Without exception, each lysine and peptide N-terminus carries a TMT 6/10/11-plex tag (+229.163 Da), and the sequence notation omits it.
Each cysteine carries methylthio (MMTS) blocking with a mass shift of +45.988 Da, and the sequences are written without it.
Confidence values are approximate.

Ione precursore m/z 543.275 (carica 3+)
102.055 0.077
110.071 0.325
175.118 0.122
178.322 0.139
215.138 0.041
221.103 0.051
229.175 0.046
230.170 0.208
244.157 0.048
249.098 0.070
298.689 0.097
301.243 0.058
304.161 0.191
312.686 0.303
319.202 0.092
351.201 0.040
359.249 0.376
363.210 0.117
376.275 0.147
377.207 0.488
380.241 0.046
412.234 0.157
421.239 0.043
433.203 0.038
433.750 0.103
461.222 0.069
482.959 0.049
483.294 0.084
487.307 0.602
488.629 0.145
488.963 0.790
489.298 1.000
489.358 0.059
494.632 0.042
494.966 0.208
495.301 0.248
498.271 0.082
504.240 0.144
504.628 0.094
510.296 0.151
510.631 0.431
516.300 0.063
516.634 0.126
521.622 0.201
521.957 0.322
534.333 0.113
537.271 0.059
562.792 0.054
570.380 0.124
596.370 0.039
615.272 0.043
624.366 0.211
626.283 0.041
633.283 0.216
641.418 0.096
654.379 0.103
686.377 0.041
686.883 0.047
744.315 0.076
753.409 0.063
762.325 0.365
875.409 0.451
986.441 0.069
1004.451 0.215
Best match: no reliable match

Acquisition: Material from Mus musculus was analysed. Peptides were generated by digestion with trypsin. MS used: Orbitrap Fusion Lumos.